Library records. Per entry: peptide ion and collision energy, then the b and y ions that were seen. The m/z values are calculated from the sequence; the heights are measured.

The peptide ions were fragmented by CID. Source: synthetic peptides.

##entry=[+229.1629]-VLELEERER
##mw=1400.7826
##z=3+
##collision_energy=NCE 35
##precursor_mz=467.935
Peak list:
175.119 | 13 "y1"; 230.635 | 22 "y3^2"; 295.156 | 89 "y4^2";
304.162 | 6 "y2"; 329.239 | 6 "b1"; 359.678 | 2 "y5^2";
416.220 | 100 "y6^2"; 442.323 | 12 "b2"; 460.263 | 2 "y3";
537.283 | 8 "y8^2"; 549.821 | 7 "b7^2"; 571.365 | 61 "b3";
589.305 | 2 "y4"; 614.343 | 26 "b8^2"; 684.449 | 14 "b4";
813.492 | 30 "b5"; 942.535 | 4 "b6"

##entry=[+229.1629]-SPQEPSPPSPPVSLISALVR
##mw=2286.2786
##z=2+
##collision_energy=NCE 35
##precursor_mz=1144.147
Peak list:
458.309 | 2 "y4"; 542.314 | 14 "b3"; 545.341 | 6 "y5";
576.361 | 2 "y11^2"; 658.425 | 4 "y6"; 671.356 | 68 "b4";
716.930 | 15 "y14^2"; 768.409 | 4 "b5"; 771.509 | 3 "y7";
808.972 | 3 "y16^2"; 855.441 | 40 "b6"; 858.541 | 7 "y8";
873.493 | 2 "y17^2"; 952.494 | 2 "b7"; 957.609 | 2 "y9";
986.049 | 36 "y19^2"; 1054.662 | 3 "y10"; 1151.715 | 25 "y11";
1238.747 | 5 "y12"; 1335.799 | 12 "y13"; 1429.752 | 3 "b12";
1432.852 | 60 "y14"; 1516.785 | 1 "b13"; 1519.884 | 6 "y15";
1616.937 | 100 "y16"; 1629.869 | 2 "b14"; 1742.953 | 3 "b15";
1745.980 | 6 "y17"; 1829.985 | 1 "b16"; 1874.038 | 1 "y18";
1901.022 | 1 "b17"; 1971.091 | 17 "y19"

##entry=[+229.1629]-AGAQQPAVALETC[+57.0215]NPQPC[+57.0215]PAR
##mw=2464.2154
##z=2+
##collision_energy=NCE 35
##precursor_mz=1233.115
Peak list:
358.229 | 2 "b2"; 429.266 | 10 "b3"; 503.239 | 2 "y4";
557.324 | 19 "b4"; 600.292 | 12 "y5"; 685.383 | 50 "b5";
782.436 | 2 "b6"; 825.404 | 30 "y7"; 853.473 | 22 "b7";
939.447 | 13 "y8"; 952.541 | 29 "b8"; 954.956 | 1 "y17^2";
1023.578 | 25 "b9"; 1083.015 | 1 "y20^2"; 1099.477 | 15 "y9";
1136.662 | 11 "b10"; 1200.525 | 48 "y10"; 1265.705 | 22 "b11";
1329.567 | 20 "y11"; 1366.753 | 4 "b12"; 1442.651 | 29 "y12";
1513.689 | 65 "y13"; 1526.783 | 3 "b13"; 1612.757 | 13 "y14";
1640.826 | 28 "b14"; 1683.794 | 4 "y15"; 1737.879 | 1 "b15";
1780.847 | 100 "y16"; 1865.938 | 15 "b16"; 1908.906 | 11 "y17"

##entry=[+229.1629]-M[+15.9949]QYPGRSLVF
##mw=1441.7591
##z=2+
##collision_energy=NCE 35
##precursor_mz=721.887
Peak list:
265.155 | 3 "y2"; 377.206 | 9 "b1"; 378.239 | 2 "y3";
489.755 | 15 "b6^2"; 505.264 | 9 "b2"; 533.788 | 10 "y9^2";
589.813 | 43 "b8^2"; 621.372 | 2 "y5"; 639.347 | 100 "b9^2";
668.328 | 31 "b3"; 678.393 | 3 "y6"; 765.380 | 1 "b4";
775.446 | 43 "y7"; 822.402 | 2 "b5"; 938.509 | 16 "y8";
978.503 | 1 "b6"; 1066.568 | 17 "y9"; 1178.619 | 3 "b8"

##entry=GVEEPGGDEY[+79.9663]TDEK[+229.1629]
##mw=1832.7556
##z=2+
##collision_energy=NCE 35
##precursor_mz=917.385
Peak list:
376.276 | 3 "y1"; 505.318 | 5 "y2"; 620.345 | 2 "y3";
661.771 | 1 "y9^2"; 710.298 | 100 "y10^2"; 721.393 | 4 "y4";
741.305 | 1 "b8"; 774.819 | 9 "y11^2"; 839.340 | 5 "y12^2";
870.348 | 2 "b9"; 964.423 | 3 "y5"; 1093.465 | 3 "y6";
1113.377 | 1 "b10"; 1208.492 | 2 "y7"; 1265.514 | 2 "y8";
1322.535 | 2 "y9"; 1419.588 | 8 "y10"

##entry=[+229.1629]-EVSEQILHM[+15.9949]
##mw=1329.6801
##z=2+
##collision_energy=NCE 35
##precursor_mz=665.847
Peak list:
303.112 | 20 "y2"; 359.213 | 2 "b1"; 416.196 | 9 "y3";
458.281 | 13 "b2"; 529.280 | 2 "y4"; 545.313 | 2 "b3";
583.324 | 80 "b8^2"; 674.356 | 7 "b4"; 802.414 | 26 "b5";
915.498 | 48 "b6"; 972.482 | 2 "y8"; 1028.583 | 100 "b7";
1165.641 | 2 "b8"

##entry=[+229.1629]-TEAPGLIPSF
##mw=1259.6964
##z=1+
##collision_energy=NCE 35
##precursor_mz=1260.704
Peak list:
460.260 | 10 "b2"; 531.298 | 23 "b3"; 628.350 | 2 "b4";
685.372 | 16 "b5"; 730.413 | 8 "y7"; 798.456 | 70 "b6";
801.451 | 2 "y8"; 911.540 | 100 "b7"; 1008.593 | 1 "b8";
1095.625 | 5 "b9"

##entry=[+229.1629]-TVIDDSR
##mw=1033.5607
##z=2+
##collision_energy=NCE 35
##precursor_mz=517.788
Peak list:
175.119 | 4 "y1"; 262.151 | 82 "y2"; 331.218 | 2 "b1";
377.178 | 17 "y3"; 430.286 | 3 "b2"; 492.205 | 1 "y4";
543.370 | 2 "b3"; 658.397 | 22 "b4"; 704.357 | 2 "y6";
773.424 | 100 "b5"; 860.456 | 3 "b6"

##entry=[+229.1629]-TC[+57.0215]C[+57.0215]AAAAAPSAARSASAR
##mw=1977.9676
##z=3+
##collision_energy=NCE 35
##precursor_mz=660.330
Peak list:
331.218 | 10 "b1"; 395.220 | 5 "y8^2"; 404.225 | 2 "y4";
487.262 | 24 "y10^2"; 491.257 | 19 "y5"; 522.781 | 10 "y11^2";
558.299 | 5 "y12^2"; 593.818 | 12 "y13^2"; 629.337 | 57 "y14^2";
647.358 | 10 "y6"; 651.279 | 48 "b3"; 664.855 | 5 "y15^2";
718.395 | 2 "y7"; 722.316 | 19 "b4"; 744.870 | 38 "y16^2";
788.382 | 5 "b14^2"; 793.353 | 31 "b5"; 823.901 | 5 "b15^2";
824.886 | 50 "y17^2"; 864.391 | 31 "b6"; 867.417 | 19 "b16^2";
876.465 | 14 "y9"; 902.935 | 100 "b17^2"; 935.428 | 21 "b7";
973.517 | 10 "y10"; 1006.465 | 24 "b8"; 1575.757 | 2 "b14"

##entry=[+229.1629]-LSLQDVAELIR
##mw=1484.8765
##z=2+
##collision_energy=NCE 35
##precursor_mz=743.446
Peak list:
288.203 | 2 "y2"; 343.254 | 18 "b1"; 401.287 | 19 "y3";
430.286 | 15 "b2"; 530.330 | 3 "y4"; 543.370 | 14 "b3";
601.367 | 7 "y5"; 671.429 | 12 "b4"; 700.435 | 97 "y6";
786.456 | 100 "b5"; 815.462 | 11 "y7"; 885.524 | 16 "b6";
943.521 | 14 "y8"; 956.561 | 10 "b7"; 1056.605 | 12 "y9";
1085.604 | 35 "b8"; 1143.637 | 44 "y10"; 1198.688 | 16 "b9";
1311.772 | 14 "b10"

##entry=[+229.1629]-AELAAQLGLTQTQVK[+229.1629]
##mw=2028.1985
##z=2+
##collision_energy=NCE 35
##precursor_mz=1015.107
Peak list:
301.207 | 3 "b1"; 376.276 | 23 "y1"; 430.250 | 36 "b2";
475.344 | 15 "y2"; 543.334 | 35 "b3"; 603.403 | 12 "y3";
614.371 | 53 "b4"; 685.408 | 39 "b5"; 704.450 | 26 "y4";
813.467 | 83 "b6"; 832.509 | 18 "y5"; 926.551 | 60 "b7";
933.557 | 48 "y6"; 983.572 | 31 "b8"; 1046.641 | 18 "y7";
1096.656 | 32 "b9"; 1103.662 | 100 "y8"; 1197.704 | 14 "b10";
1216.746 | 49 "y9"; 1325.763 | 9 "b11"; 1344.805 | 27 "y10";
1415.842 | 31 "y11"; 1426.810 | 6 "b12"; 1486.879 | 20 "y12";
1554.869 | 8 "b13"; 1599.963 | 10 "y13"; 1653.937 | 16 "b14";
1729.006 | 4 "y14"

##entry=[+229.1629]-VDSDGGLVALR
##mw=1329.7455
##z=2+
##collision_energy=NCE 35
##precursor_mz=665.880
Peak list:
288.203 | 1 "y2"; 329.239 | 11 "b1"; 343.221 | 2 "y7^2";
359.240 | 4 "y3"; 444.266 | 46 "b2"; 458.309 | 4 "y4";
501.764 | 2 "y10^2"; 531.298 | 4 "b3"; 571.393 | 2 "y5";
628.414 | 7 "y6"; 646.325 | 96 "b4"; 685.436 | 100 "y7";
703.346 | 2 "b5"; 760.367 | 12 "b6"; 800.462 | 6 "y8";
873.452 | 26 "b7"; 887.495 | 43 "y9"; 972.520 | 15 "b8";
1002.521 | 21 "y10"; 1043.557 | 16 "b9"; 1156.641 | 14 "b10"